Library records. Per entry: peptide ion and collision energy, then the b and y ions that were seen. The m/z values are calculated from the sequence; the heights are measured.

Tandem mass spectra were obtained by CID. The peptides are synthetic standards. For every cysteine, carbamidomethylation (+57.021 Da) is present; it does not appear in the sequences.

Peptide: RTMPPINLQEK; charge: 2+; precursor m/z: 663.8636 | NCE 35
258.1561 39 b2
276.1554 41 y2
292.1547 9 b5++
316.1741 20 y5++
348.6967 5 b6++
372.7162 7 y6++
389.1966 80 b3
404.2140 23 y3
405.7182 20 b7++
421.2425 2 y7++
462.2602 52 b8++
469.7689 9 y8++
486.2493 16 b4
517.2980 43 y4
526.2895 18 b9++
535.2892 23 y9++
583.3021 14 b5
585.8130 5 y10++
590.8108 27 b10++
631.3409 84 y5
696.3862 68 b6
744.4250 5 y6
810.4291 100 b7
841.4778 14 y7
923.5131 68 b8
938.5306 57 y8
1051.5717 98 b9
1069.5710 5 y9
1170.6188 16 y10
1180.6143 61 b10

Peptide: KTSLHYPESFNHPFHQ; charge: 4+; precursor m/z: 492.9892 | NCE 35
147.0764 4 y1
264.6319 10 y4++
284.1353 11 y2
333.1613 2 y5++
348.5101 1 b9+++
365.6978 24 b6++
414.2242 50 b7++
430.2660 3 b4
431.2037 2 y3
463.7170 2 y7++
468.2107 28 y11+++
478.7455 3 b8++
481.2335 19 b12+++
507.2330 9 y8++
513.5844 5 b13+++
522.2615 2 b9++
528.2565 20 y4
551.5917 7 y13+++
562.6072 3 b14+++
567.3250 27 b5
571.7543 4 y9++
580.6024 18 y14+++
595.7957 1 b10++
608.2935 72 b15+++
614.2849 100 y15+++
620.2807 67 y10++
652.8171 8 b11++
665.3154 6 y5
701.8124 15 y11++
721.3466 6 b12++
730.3882 8 b6
770.3419 2 y12++
779.3583 1 y6
843.4072 2 b14++
956.4836 1 b8
1013.4588 1 y8

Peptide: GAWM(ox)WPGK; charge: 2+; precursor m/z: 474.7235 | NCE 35
204.1343 3 y2
301.1870 22 y3
315.1452 5 b3
410.6942 100 y6++
446.2127 6 y7++
462.1806 14 b4
487.2664 17 y4
634.3018 18 y5
648.2599 19 b5
745.3126 5 b6
802.3341 3 b7
820.3810 17 y6

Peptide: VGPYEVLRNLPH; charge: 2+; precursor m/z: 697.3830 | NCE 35
253.1295 26 y2
254.1499 4 b3
366.2136 1 y3
457.7584 4 b8++
480.2565 4 y4
489.2800 2 y8++
514.7798 6 b9++
546.2559 4 b5
571.3218 6 b10++
619.3380 45 y10++
636.3576 14 y5
645.3243 5 b6
647.8488 29 y11++
749.4417 13 y6
758.4083 4 b7
848.5101 13 y7
914.5094 8 b8
977.5527 7 y8
1028.5524 7 b9
1140.6160 2 y9
1141.6365 100 b10
1238.6892 2 b11

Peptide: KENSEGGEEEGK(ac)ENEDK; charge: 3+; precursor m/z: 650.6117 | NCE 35
258.1448 4 b2
262.1397 19 y2
372.1878 6 b3
391.1823 14 y3
402.6903 11 y6++
416.1776 7 b8++
431.2010 32 y7++
459.2198 10 b4
480.6989 24 b9++
495.7224 24 y8++
505.2253 61 y4
545.2202 75 b10++
560.2437 23 y9++
573.7309 32 b11++
588.2624 32 b5
624.7650 9 y10++
634.2679 100 y5
645.2839 1 b6
658.7837 11 b12++
681.7864 17 y12++
702.3053 18 b7
723.3050 55 b13++
746.3077 6 y13++
780.3264 35 b14++
789.8237 5 y14++
804.3734 23 y6
831.3479 45 b8
844.8477 48 b15++
861.3948 87 y7
902.3612 71 b16++
911.3665 7 y16++
960.3905 32 b9
990.4374 24 y8
1089.4331 23 b10
1119.4800 8 y9
1146.4546 8 b11
1316.5601 2 b12
1362.5656 1 y12

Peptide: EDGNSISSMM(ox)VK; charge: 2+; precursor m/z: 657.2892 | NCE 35
246.1812 2 y2
393.2166 8 y3
416.1412 3 b4
503.1732 2 b5
506.7437 1 y9++
524.2571 9 y4
535.2545 7 y10++
611.2891 23 y5
616.2573 10 b6
698.3212 100 y6
703.2893 1 b7
811.4052 23 y7
898.4373 15 y8
1012.4802 1 y9
1068.3972 1 b10
1069.5016 5 y10
1167.4657 2 b11

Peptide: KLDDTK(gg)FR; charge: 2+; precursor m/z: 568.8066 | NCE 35
175.1190 4 y1
242.1863 7 b2
322.1874 12 y2
357.2133 16 b3
390.7036 1 y5++
448.2170 3 y6++
472.2402 39 b4
481.7507 1 b7++
504.7591 7 y7++
564.3253 6 y3
665.3729 82 y4
780.3999 49 y5
815.4258 5 b6
895.4268 100 y6
962.4942 6 b7
1008.5109 74 y7

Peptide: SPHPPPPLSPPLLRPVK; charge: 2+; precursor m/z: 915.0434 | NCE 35
322.1510 2 b3
609.3375 2 b12++
657.4188 13 y12++
705.9452 22 y13++
754.4716 100 y14++
823.4461 95 b8
841.9907 2 b16++
919.6088 3 y8
1006.6407 1 y9
1216.7776 1 y11
1313.8303 12 y12
1410.8832 14 y13
1507.9359 15 y14

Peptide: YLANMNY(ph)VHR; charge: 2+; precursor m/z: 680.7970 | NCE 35
277.1547 17 b2
312.1779 12 y2
348.1918 5 b3
384.6631 1 y5++
411.2463 16 y3
450.1833 9 y6++
462.2347 4 b4
507.2048 24 y7++
542.7233 100 y8++
593.2752 8 b5
599.2654 18 y9++
654.2759 21 y4
707.3181 2 b6
768.3188 60 y5
899.3594 31 y6
950.3478 3 b7
1013.4023 24 y7
1049.4161 3 b8
1084.4393 30 y8
1186.4751 7 b9

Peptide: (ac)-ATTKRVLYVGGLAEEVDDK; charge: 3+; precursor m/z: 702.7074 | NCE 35
215.1026 1 b2
262.1397 20 y2
300.6768 2 b5++
303.1425 5 y5++
316.1503 2 b3
350.2110 3 b6++
377.1667 11 y3
403.1823 3 y7++
406.7531 3 b7++
444.2453 1 b4
459.7244 4 y8++
476.2351 15 y4
488.2351 9 y9++
516.7458 4 y10++
537.8190 21 b9++
566.3297 8 b10++
594.8404 11 b11++
600.3464 10 b5
605.2777 18 y5
647.8117 2 y12++
651.3824 15 b12++
686.9010 8 b13++
734.3203 34 y6
751.4223 5 b14++
805.3574 73 y7
812.4988 16 b7
815.9436 20 b15++
831.9385 5 y15++
865.4778 6 b16++
895.9860 11 y16++
918.4415 14 y8
922.9913 82 b17++
946.5098 9 y17++
975.5622 45 b8
980.5048 35 b18++
997.0337 2 y18++
1032.4844 100 y10
1074.6306 11 b9
1131.6521 21 b10
1188.6736 3 b11
1294.6161 8 y12
1301.7576 2 b12

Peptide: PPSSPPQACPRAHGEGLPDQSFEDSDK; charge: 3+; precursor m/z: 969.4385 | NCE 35
349.1718 16 y3
369.1768 15 b4
370.6585 4 y6++
464.1987 11 y4
584.2437 1 y10++
588.2849 4 b11++
593.2413 5 y5
623.8035 5 b12++
669.2964 3 y12++
691.3409 3 b7
692.3329 20 b13++
720.8437 4 b14++
740.3098 11 y6
762.3781 5 b8
785.3650 35 b15++
813.8757 7 b16++
827.3417 16 y7
830.8579 5 y15++
866.3765 3 y16++
870.4177 100 b17++
918.9442 8 b18++
944.4270 3 y17++
955.4003 32 y8
976.4576 15 b19++
992.9534 5 y18++
1040.4869 16 b20++
1070.4272 5 y9
1072.9688 5 y19++
1084.0029 7 b21++
1108.4873 11 y20++
1157.5371 12 b22++
1167.4800 52 y10
1172.5166 4 y21++
1175.5626 3 b11
1221.0430 32 y22++
1222.0583 53 b23++
1246.5997 4 b12
1269.5693 93 y23++
1279.5719 61 b24++
1280.5641 64 y11
1313.0853 20 y24++
1323.0879 7 b25++
1337.5856 15 y12
1356.6013 27 y25++
1383.6586 3 b13
1405.1277 17 y26++
1466.6282 1 y13
1523.6497 9 y14
1569.7227 1 b15
1660.7085 3 y15
1739.8282 3 b17